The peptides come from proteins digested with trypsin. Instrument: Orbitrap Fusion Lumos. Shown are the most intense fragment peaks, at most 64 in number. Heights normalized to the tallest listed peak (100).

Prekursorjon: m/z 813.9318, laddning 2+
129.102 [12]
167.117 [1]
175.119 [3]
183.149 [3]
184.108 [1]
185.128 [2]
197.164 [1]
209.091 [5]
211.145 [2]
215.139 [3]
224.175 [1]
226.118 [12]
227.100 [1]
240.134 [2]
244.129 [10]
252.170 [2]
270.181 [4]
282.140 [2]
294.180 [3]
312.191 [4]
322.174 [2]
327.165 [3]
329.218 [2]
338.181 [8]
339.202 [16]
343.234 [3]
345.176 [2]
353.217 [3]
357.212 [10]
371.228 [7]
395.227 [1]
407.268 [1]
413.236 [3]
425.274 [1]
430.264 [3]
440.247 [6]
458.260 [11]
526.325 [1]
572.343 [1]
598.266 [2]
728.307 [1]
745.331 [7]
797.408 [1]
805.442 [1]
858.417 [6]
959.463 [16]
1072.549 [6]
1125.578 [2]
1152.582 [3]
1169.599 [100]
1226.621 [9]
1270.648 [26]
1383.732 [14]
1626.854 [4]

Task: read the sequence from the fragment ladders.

Since the precursor at m/z 813.9318 has charge 2+, its neutral mass is 1625.849 Da.

Beginning at water plus a proton (19.018), read the y ions from the C-terminus:
y1 175.119: +156.101 = R
y2 338.181: +163.062 = Y
y4 598.266: +260.085 = a gap that could be E + M
y5 745.331: +147.065 = F
y6 858.417: +113.086 = L/I
y7 959.463: +101.046 = T
y8 1072.549: +113.086 = L/I
y9 1169.599: +97.050 = P
y10 1270.648: +101.049 = T
y11 1383.732: +113.084 = L/I
From: last y ion; to: whole peptide (MH+); difference: 243.12 = a gap that could be D + K, or R + S

We read the b series from the N-terminus, starting from a proton (1.007):
b2 244.129: +243.122 = a gap that could be D + K, or R + S
b3 357.212: +113.083 = L/I
b4 458.260: +101.048 = T

So far the sequence reads [243.122]LTPLTLF[260.085]YR, with masses in place of the unread parts. I and L are not distinguished.

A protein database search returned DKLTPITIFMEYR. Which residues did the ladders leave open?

The gap of 243.122 is DK, calculated 243.122.
The gap of 260.085 is ME, calculated 260.083.
The whole peptide comes to 1625.849 Da, against 1625.849 measured.

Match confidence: 99%
Fragment matches:
  1169.599 y9
  1270.648 y10
  959.463 y7
  339.202 b3-H2O
  1383.732 y11
  226.118 b2-H2O
  458.260 b4
  244.129 b2
  357.212 b3
  338.181 y2
  745.331 y5
  1072.549 y8
  440.247 b4-H2O
  858.417 y6
  312.191 int. LTP
  1626.854 p
  175.119 y1
  183.149 int. PI-CO
  1152.582 y9-NH3
  430.264 a4
  343.234 int. KLT
  215.139 int. LT
  413.236 int. TPIT
  294.180 int. LTP-H2O
  329.218 a3
  598.266 y4
  211.145 int. PI
  227.100 b2-NH3
  572.343 int. PITIF
  728.307 y5-NH3
  425.274 int. LTPI